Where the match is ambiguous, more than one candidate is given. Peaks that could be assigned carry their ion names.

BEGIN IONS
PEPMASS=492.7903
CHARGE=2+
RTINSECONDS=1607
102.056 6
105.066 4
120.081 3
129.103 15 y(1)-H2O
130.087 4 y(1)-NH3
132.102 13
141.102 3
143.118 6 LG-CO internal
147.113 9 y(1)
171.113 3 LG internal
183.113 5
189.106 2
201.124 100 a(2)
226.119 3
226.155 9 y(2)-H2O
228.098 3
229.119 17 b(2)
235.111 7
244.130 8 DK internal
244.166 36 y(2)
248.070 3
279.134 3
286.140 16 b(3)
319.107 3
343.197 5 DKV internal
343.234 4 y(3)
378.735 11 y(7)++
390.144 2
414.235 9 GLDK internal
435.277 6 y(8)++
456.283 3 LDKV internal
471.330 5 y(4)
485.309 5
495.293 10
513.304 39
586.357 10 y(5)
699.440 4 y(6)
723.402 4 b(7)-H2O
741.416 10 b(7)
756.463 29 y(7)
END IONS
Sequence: DLGLDKVPK
Confidence in the match: 99%
Elemental formula: C44H77N11O14
Calculated mass: 983.5651 Da
Error: +0.9 ppm
Bonds covered: 8 of 8
Protein match: Decorin (DCN, P07585)
Protein positions: 69-77
Cleavage: one end was not made by the enzyme

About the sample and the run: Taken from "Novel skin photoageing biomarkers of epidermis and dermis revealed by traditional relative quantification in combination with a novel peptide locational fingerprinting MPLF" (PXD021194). The sample comes from Homo sapiens. The protease here was trypsin. Instrument of acquisition: Q Exactive.